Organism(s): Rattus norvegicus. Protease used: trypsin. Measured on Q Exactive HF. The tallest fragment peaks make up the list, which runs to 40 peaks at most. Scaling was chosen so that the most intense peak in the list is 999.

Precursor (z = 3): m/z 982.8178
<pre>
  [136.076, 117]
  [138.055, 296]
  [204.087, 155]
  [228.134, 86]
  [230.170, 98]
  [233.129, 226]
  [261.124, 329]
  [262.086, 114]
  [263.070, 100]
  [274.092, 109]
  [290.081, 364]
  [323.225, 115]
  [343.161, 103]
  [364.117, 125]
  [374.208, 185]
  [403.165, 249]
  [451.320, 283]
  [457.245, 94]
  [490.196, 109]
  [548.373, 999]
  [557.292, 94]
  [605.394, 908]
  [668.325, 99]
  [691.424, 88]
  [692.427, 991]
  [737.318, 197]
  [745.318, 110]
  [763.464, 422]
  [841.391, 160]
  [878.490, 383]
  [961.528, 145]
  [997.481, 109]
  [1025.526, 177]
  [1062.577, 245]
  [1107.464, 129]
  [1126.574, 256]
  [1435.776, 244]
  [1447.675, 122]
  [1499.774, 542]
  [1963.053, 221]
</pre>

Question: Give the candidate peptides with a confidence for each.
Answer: C[Carbamidomethyl]ELSSSVQTDINLPYLTM[Oxidation]DASGPK[TMTpro] (prob. 0.99)

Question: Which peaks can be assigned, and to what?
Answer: 451.320 y1, 548.373 y2, 605.394 y3, 692.427 y4, 763.464 y5, 878.490 y6, 1025.526 y7, 1126.574 y8, 1499.774 y11, 290.081 b2, 403.165 b3, 490.196 b4, 1107.464 b10, 1447.675 b13, 961.528 y7-CH4SO, 1062.577 y8-CH4SO, 1435.776 y11-CH4SO, 745.318 b7-H2O, 262.086 a2, 228.134 internal VQ, 233.129 internal PY-CO, 261.124 internal PY, 263.070 internal M[Oxidation]D, 343.161 internal DIN, 364.117 internal TM[Oxidation]D, 374.208 internal LPY, 737.318 internal PYLTM[Oxidation]D, 136.076 Imm-Y

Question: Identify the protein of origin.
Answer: Stress-70 protein, mitochondrial (Hspa9, P48721), residues 317 to 340 (other genes whose proteins hold it: 1).